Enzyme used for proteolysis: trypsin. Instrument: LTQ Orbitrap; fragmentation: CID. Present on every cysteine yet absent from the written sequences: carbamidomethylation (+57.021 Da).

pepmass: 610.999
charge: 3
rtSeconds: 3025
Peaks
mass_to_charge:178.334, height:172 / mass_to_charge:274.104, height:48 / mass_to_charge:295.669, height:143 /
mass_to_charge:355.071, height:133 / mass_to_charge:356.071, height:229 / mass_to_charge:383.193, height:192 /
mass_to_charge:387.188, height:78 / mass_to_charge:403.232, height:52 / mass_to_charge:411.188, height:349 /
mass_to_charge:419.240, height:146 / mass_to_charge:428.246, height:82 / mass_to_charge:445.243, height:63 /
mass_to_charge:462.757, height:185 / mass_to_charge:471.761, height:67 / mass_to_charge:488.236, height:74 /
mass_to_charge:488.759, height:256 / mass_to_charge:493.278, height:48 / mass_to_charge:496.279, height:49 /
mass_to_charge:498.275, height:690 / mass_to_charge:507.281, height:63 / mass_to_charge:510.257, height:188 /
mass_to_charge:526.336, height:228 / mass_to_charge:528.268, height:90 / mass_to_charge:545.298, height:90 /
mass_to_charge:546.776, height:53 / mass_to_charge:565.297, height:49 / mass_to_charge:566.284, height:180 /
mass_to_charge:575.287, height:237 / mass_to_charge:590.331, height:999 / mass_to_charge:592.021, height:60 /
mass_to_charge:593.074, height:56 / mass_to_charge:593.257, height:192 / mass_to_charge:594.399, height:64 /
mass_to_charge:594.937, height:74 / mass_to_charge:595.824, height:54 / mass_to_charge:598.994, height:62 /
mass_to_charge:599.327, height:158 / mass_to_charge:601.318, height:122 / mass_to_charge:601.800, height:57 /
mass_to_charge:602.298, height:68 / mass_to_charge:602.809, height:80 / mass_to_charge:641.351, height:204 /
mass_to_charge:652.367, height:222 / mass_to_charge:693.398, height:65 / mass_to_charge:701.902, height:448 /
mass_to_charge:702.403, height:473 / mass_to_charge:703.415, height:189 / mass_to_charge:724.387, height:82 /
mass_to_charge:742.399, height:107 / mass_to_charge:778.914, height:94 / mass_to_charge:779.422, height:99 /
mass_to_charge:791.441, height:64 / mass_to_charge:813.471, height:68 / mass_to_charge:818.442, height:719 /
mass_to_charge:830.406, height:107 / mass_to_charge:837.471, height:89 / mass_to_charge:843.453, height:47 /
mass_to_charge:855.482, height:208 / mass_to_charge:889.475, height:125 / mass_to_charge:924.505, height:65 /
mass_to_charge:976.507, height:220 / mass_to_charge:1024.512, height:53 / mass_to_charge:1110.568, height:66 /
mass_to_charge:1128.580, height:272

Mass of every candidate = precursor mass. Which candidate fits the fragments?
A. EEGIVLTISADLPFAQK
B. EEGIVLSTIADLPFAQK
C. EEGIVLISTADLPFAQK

EEGIVLTISADLPFAQK, listed as A.

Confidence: 99%
Peak labels:
274.104 → internal-SAD
295.669 → y5++
387.188 → internal-ISAD
411.188 → b4-H2O
445.243 → y8++
488.759 → y9++
493.278 → y4
510.257 → b5-H2O
528.268 → b5
545.298 → y10++
590.331 → y5
595.824 → y11++
641.351 → b6
652.367 → y12++
701.902 → y13++
702.403 → y13++ isotope
703.415 → y6
724.387 → b7-H2O
742.399 → b7
818.442 → y7
837.471 → b8-H2O
855.482 → b8
889.475 → y8
924.505 → b9-H2O
976.507 → y9
1110.568 → b11-H2O
1128.580 → b11